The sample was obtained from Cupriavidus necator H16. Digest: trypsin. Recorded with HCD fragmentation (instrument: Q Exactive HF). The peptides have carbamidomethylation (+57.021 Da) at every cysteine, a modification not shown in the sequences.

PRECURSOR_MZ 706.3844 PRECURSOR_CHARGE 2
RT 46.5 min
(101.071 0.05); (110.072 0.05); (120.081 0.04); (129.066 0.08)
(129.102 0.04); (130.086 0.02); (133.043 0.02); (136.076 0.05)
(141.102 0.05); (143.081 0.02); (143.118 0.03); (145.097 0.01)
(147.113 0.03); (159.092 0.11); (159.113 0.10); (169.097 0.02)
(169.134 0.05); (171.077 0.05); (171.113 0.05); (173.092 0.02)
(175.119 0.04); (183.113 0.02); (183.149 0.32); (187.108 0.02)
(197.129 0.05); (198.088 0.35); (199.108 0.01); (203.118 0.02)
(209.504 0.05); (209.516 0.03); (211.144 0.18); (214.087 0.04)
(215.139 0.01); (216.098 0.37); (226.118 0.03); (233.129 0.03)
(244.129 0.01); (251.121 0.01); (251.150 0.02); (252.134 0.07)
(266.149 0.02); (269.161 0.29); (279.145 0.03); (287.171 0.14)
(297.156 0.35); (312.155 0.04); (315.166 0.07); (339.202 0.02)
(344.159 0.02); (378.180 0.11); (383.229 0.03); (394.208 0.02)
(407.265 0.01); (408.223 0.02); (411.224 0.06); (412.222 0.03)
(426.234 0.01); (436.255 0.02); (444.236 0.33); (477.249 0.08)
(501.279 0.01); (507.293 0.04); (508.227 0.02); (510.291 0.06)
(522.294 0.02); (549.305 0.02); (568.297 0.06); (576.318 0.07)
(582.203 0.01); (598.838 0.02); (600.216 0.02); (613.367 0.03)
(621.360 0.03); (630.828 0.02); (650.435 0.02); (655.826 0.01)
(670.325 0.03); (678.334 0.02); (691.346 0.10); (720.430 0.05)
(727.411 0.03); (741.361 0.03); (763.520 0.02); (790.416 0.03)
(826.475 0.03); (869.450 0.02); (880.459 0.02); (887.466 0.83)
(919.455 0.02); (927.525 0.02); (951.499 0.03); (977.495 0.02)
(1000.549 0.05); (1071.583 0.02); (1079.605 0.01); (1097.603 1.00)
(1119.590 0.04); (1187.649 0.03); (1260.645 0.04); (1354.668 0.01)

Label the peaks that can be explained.
101.071 [a2]; 129.066 [b2]; 129.102 [y1-H2O]; 130.086 [y1-NH3]; 133.043 [immonium C(cam)]; 147.113 [y1]; 159.113 [internal SV-CO]; 169.097 [internal SV-H2O]; 169.134 [internal VP-CO]; 183.149 [internal PI-CO]; 187.108 [internal SV]; 197.129 [internal VP]; 198.088 [b3-H2O]; 211.144 [internal PI]; 216.098 [b3]; 287.171 [a4]; 297.156 [b4-H2O]; 312.155 [internal PVD]; 315.166 [b4]; 378.180 [y3]; 394.208 [b5-H2O]; 407.265 [internal VPIP]; 411.224 [internal PVDV]; 412.222 [b5]; 444.236 [y8²⁺]; 477.249 [y4]; 507.293 [b6-H2O]; 510.291 [internal PVDVV]; 522.294 [internal PIPVD]; 549.305 [y10²⁺]; 576.318 [y5]; 598.838 [y11²⁺]; 621.360 [internal PIPVDV]; 670.325 [internal PVDVVC]; 691.346 [y6]; 790.416 [y7]; 869.450 [y8-H2O]; 887.466 [y8]; 1000.549 [y9]; 1097.603 [y10]

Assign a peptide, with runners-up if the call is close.
- GASVPIPVDVVCAK - 99%

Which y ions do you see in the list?
y1, y3, y4, y5, y6, y7, y8, y9, y10 and y11.

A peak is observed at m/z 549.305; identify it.
The peak at m/z 549.305 is the ion y10²⁺, which here means the last 10 residues (PIPVDVVCAK), charge 2+.

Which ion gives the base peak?
Ion y10 is the peak at m/z 1097.603: the last 10 residues (PIPVDVVCAK), charge 1+.

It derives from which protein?
Phosphoglycerate kinase, chromosomal (cbbKC, P50319), residues 274 to 287 (not unique: other genes encoding it, 2).